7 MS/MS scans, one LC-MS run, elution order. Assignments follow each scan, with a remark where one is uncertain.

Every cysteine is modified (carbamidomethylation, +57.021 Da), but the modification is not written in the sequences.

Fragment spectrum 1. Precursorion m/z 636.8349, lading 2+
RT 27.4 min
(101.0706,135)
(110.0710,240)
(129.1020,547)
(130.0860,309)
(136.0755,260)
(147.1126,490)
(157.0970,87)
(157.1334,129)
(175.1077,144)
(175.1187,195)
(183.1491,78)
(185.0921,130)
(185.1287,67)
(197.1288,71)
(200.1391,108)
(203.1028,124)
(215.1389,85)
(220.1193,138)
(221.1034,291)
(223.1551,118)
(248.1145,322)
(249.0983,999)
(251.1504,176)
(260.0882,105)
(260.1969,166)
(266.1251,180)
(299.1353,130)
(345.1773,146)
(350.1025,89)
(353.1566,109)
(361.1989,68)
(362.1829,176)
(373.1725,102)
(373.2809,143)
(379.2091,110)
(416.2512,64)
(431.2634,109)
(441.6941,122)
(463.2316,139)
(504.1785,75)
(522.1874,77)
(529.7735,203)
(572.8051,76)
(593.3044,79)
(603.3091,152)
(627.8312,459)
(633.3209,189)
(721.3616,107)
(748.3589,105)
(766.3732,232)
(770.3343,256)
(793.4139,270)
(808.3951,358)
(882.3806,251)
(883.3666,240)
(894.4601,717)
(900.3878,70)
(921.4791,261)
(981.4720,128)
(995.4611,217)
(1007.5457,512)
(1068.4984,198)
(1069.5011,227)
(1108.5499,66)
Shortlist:
- QHITAM(+31.99)ADLIK | 85%
Mass error: +0.7 ppm
Bonds covered: 7 of 10
Order not shown by the fragments: A5-D8
Peak assignments: b_2-NH3 (249.10), y_8 (894.46), y_1-H2O (129.10), y_9 (1007.55), y_1 (147.11), p-H2O++ (627.83), b_2-H2O (248.11), y_1-NH3 (130.09), y_7 (793.41), b_8-H2O (882.38), immonium H (110.07), b_8-NH3 (883.37), b_9-H2O (995.46), b_2 (266.13), int HI (251.15), b_3-NH3 (362.18), y_2 (260.20), y_3 (373.28), b_4-NH3 (463.23), a_1 (101.07), b_8-H2O++ (441.69), int HI-CO (223.16), b_3 (379.21), int M(+31.99)AD (350.10), int IT (215.14), y_10++ (572.81), int IT-H2O (197.13), b_8 (900.39), b_3-H2O (361.20), b_10-H2O (1108.55)

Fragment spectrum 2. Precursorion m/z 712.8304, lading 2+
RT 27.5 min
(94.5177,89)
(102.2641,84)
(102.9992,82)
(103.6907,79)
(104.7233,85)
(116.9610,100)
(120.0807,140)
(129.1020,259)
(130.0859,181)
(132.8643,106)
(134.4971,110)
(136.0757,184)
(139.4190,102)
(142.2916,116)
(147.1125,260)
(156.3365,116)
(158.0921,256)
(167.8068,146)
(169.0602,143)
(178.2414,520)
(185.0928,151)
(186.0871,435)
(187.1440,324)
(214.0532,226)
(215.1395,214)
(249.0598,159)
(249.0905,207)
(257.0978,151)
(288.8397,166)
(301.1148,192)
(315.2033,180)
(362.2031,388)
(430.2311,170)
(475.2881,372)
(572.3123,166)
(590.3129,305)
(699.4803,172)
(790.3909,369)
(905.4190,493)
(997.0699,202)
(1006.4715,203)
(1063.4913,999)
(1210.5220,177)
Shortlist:
- LTM(+15.99)GTDGE(+14.02)DLSGAK | 85%
Mass error: -2.7 ppm
Bonds covered: 9 of 13
Order not shown by the fragments: L1-T2, G7-E8, S11-A13
Peak assignments: y_11 (1063.49), y_9 (905.42), y_4 (362.20), y_5 (475.29), y_8 (790.39), a_2 (187.14), y_6 (590.31), y_1 (147.11), y_1-H2O (129.10), b_2 (215.14), int TM(+15.99) (249.09), y_10 (1006.47), y_1-NH3 (130.09), y_12 (1210.52)

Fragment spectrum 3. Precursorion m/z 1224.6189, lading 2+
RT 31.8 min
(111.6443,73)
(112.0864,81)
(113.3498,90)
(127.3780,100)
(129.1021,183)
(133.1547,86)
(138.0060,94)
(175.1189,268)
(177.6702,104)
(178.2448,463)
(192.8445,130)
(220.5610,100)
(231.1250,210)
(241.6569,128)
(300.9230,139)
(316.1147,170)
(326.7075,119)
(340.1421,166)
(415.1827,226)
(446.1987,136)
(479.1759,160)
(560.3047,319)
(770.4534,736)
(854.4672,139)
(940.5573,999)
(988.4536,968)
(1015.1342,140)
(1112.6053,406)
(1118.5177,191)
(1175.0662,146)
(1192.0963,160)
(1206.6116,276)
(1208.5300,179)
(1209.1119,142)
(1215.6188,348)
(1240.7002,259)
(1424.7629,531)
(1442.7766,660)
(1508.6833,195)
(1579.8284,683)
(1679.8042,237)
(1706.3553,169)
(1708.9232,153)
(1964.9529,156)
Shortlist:
- VGEEYYKHW(+15.99)KGDGIPSAIINR | 75%
Peak assignments: y_9 (940.56), b_8-H2O (988.45), y_7 (770.45), y_14 (1579.83), y_13 (1442.78), y_13-H2O (1424.76), y_11 (1112.61), p-H2O++ (1215.62), y_1 (175.12), y_12 (1240.70), b_4 (415.18), b_12 (1508.68), a_2 (129.10), b_9 (1208.53), int GEE (316.11), int HW(+15.99) (340.14), int GEEY (479.18), y_15++ (854.47), immonium R-NH3 (112.09)

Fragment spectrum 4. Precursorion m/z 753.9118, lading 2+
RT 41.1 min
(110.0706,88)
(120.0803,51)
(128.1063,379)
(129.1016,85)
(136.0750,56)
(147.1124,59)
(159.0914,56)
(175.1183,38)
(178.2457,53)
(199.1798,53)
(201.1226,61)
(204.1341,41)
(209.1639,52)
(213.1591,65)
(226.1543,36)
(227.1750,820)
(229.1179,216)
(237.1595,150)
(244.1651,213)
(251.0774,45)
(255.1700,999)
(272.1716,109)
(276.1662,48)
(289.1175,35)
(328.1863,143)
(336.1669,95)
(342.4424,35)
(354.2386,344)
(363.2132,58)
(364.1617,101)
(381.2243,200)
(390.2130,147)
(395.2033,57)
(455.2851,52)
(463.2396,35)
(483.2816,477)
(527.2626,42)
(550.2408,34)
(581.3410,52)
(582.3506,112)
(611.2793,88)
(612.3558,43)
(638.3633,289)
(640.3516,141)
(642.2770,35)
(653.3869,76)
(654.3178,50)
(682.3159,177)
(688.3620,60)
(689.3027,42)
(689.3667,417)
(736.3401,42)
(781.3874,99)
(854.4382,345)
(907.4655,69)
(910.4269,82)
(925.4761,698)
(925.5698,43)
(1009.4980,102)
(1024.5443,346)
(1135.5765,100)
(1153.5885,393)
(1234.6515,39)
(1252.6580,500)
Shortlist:
- (+42.01)-LVVEVATDGSIHPK | 80%
Peak assignments: b_2 (255.17), a_2 (227.18), y_9 (925.48), y_12 (1252.66), b_4 (483.28), y_11 (1153.59), a_1 (128.11), y_10 (1024.54), y_8 (854.44), b_3 (354.24), y_6 (638.36), int VE (229.12), y_2 (244.17), y_3 (381.22), b_2-H2O (237.16), int VVE (328.19), b_5 (582.35), y_11-H2O (1135.58), immonium H (110.07), y_1-H2O (129.10), b_6 (653.39), y_9-H2O (907.47), int SI (201.12), y_1 (147.11), y_3-H2O (363.21), int GSIH (395.20), y_5 (581.34), a_4 (455.29), y_12-H2O (1234.65), y_2-H2O (226.15), y_9++ (463.24)

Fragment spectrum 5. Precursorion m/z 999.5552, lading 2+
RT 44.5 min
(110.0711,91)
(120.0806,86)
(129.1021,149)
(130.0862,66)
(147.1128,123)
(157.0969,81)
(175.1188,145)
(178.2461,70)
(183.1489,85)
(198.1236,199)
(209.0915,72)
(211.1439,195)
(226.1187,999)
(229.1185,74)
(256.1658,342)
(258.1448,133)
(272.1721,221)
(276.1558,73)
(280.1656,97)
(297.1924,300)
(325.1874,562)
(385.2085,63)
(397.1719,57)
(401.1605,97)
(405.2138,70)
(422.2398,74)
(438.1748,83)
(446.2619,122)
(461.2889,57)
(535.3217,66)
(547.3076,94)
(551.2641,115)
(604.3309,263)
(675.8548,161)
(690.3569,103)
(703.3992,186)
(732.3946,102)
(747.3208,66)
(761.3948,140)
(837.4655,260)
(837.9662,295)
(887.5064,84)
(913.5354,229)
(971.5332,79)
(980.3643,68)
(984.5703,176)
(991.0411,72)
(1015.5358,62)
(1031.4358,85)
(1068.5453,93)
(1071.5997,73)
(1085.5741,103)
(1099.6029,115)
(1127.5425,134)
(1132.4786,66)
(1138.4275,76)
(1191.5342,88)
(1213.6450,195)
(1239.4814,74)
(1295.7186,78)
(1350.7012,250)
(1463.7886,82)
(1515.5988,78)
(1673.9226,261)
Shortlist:
- (+26.02)-QAVPLLHNDAPIVGTGLEK | 90%
Mass error: +0.6 ppm
Bonds covered: 15 of 18
Order not shown by the fragments: Q1-A2, P11-I12, G16-L17
Peak assignments: b_2 (226.12), b_3 (325.19), a_3 (297.19), y_16++ isotope (837.97), y_6 (604.33), y_16 (1673.92), y_16++ (837.47), y_13 (1350.70), y_9 (913.54), a_2 (198.12), y_12 (1213.65), int PL (211.14), y_7 (703.40), y_10 (984.57), y_13++ (675.85), y_1-H2O (129.10), y_2-H2O (258.14), y_1 (147.11), y_4 (446.26), y_11 (1099.60), b_10 (1085.57), int PLLHND (690.36), y_14++ (732.39), y_5 (547.31), b_10-NH3 (1068.55), immonium H (110.07), int PL-CO (183.15), int HNDA (438.17), y_14 (1463.79), int VG (157.10), b_12 (1295.72), b_4 (422.24), y_2 (276.16), p-NH3++ (991.04), b_2-NH3 (209.09), b_4-NH3 (405.21), y_1-NH3 (130.09), b_5 (535.32), int PLLH (461.29)

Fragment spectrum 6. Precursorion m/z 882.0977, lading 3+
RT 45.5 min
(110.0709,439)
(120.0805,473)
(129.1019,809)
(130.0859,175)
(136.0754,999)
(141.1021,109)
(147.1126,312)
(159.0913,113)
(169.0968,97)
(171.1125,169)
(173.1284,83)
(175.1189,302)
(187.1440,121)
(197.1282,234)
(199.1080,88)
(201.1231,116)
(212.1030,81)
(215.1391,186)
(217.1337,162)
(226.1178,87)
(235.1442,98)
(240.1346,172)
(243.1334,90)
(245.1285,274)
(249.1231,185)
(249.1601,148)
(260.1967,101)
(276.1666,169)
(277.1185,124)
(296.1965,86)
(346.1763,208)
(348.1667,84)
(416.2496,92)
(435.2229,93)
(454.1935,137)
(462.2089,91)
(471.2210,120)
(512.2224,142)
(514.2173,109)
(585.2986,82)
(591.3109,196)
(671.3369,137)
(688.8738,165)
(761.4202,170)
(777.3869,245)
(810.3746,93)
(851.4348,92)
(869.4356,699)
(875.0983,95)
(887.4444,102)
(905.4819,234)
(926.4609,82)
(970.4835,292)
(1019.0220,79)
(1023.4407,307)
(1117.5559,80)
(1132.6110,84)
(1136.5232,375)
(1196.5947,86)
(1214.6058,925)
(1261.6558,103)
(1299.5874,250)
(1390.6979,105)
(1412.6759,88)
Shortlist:
- EFEKEQLEAFEEQVKWSVETR with an M+3 precursor | 95%
Bonds covered: 9 of 20
Order not shown by the fragments: E1-F2, E3-F10, Q13-V14, S17-E19
Peak assignments: immonium F (120.08), y_1 (175.12), y_6 (777.39), y_7 (905.48), y_5 (591.31), a_2 (249.12), y_2 (276.17), b_2 (277.12), immonium W (159.09), y_11 (1390.70), y_10 (1261.66), p-H2O+++ (875.10), y_9 (1132.61)

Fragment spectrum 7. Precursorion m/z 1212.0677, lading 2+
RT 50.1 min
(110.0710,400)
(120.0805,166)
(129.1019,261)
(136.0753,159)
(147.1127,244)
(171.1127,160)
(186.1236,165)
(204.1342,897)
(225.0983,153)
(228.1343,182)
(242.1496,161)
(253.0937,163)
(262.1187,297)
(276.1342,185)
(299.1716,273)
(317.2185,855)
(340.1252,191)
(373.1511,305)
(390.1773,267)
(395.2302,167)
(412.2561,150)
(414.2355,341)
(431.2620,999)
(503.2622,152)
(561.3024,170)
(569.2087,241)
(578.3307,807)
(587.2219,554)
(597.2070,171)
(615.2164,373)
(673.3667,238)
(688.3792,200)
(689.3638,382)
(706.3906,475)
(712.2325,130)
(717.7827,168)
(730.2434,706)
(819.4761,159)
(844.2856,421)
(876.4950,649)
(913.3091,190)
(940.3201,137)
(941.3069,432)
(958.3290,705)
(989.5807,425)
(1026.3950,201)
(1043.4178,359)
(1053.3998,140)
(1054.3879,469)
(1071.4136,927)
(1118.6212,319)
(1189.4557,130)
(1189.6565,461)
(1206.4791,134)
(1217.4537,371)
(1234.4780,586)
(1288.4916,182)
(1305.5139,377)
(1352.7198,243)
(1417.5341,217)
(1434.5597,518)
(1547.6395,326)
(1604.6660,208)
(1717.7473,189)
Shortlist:
- GW(+31.99)DSHDNNLYAELGLQFNLGK | 85%
Mass error: +0.8 ppm
Bonds covered: 16 of 20
Order not shown by the fragments: G1-H5
Peak assignments: y_4 (431.26), b_9 (1071.41), y_2 (204.13), y_3 (317.22), y_5 (578.33), b_6 (730.24), b_8 (958.33), y_8 (876.50), b_10 (1234.48), a_5 (587.22), b_12 (1434.56), y_6 (706.39), b_9-NH3 (1054.39), y_11 (1189.66), b_8-NH3 (941.31), y_9 (989.58), b_7 (844.29), immonium H (110.07), y_6-NH3 (689.36), b_11 (1305.51), b_5 (615.22), b_10-NH3 (1217.45), a_9 (1043.42), y_4-NH3 (414.24), b_13 (1547.64), y_10 (1118.62), int FN (262.12), int GLQ (299.17), int QFN (390.18), y_1-H2O (129.10), y_1 (147.11), y_12 (1352.72), b_12-NH3 (1417.53), b_14 (1604.67), int DSH (340.13), b_15 (1717.75), int QF (276.13), int NL (228.13), b_11-NH3 (1288.49), b_5-H2O (597.21), y_5-NH3 (561.30), b_12++ (717.78), immonium F (120.08), y_2-H2O (186.12), int HD (253.09), int LQ (242.15), int LG (171.11), immonium Y (136.08), y_7 (819.48), int SH (225.10), int LQFN (503.26), int LGLQ (412.26), b_9-H2O (1053.40), b_8-H2O (940.32), a_10 (1206.48), b_6-H2O (712.23)

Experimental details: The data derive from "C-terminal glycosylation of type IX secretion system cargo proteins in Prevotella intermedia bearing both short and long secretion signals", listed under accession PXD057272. Taxonomy: Prevotella intermedia ATCC 25611 = DSM 20706. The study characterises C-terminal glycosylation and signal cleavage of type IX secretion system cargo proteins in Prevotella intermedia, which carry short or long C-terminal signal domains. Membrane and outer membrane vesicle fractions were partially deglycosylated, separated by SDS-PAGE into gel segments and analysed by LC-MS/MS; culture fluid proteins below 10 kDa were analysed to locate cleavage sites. Sample details: strain: ATCC 25611; medium: brain-heart infusion and tryptic soy broth with hemin, vitamin K and cysteine; time: 24 h growth. The digestion used trypsin. For these measurements the instrument was Orbitrap Fusion Lumos.